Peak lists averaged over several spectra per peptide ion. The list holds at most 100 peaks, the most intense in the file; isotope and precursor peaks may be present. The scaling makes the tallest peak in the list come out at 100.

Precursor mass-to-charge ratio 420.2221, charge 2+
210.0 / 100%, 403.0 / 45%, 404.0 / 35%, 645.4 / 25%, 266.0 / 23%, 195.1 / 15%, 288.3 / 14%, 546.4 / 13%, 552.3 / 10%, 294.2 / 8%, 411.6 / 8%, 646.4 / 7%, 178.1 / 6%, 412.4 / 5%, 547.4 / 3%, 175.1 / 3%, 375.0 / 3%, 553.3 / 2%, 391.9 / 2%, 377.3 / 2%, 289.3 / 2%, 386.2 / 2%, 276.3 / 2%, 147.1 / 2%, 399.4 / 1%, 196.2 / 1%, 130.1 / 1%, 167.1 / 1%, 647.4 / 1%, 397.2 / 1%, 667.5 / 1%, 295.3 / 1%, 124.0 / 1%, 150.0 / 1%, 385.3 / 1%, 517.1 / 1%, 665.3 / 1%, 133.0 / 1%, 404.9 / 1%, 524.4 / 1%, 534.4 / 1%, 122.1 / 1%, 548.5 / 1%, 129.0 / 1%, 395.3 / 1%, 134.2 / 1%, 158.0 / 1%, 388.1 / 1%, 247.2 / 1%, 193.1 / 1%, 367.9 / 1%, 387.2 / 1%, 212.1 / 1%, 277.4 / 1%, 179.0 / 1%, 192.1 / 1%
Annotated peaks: 175.1 = y1, 288.3 = y2, 546.4 = y4, 645.4 = y5, 391.9 = y6++, 195.1 = b2, 294.2 = b3, 552.3 = b5, 178.1 = b2-NH3, 547.4 = y4 isotope, 553.3 = b5 isotope, 646.4 = y5 isotope
Peptide: GHVEELR (confidence 0.98)
PTMs: none
Elemental formula: C35H58N12O12
Theoretical neutral mass: 838.4297 Da
Bonds covered: 5 of 6
Protein match: Apolipoprotein A-I (APOA1, P08250)
Position in protein: 177-183
Species: Gallus gallus
Order not shown by the fragments: none

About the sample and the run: Origin (species): Gallus gallus. Fragmentation by CID. Fragment tolerance: 0.5 m/z.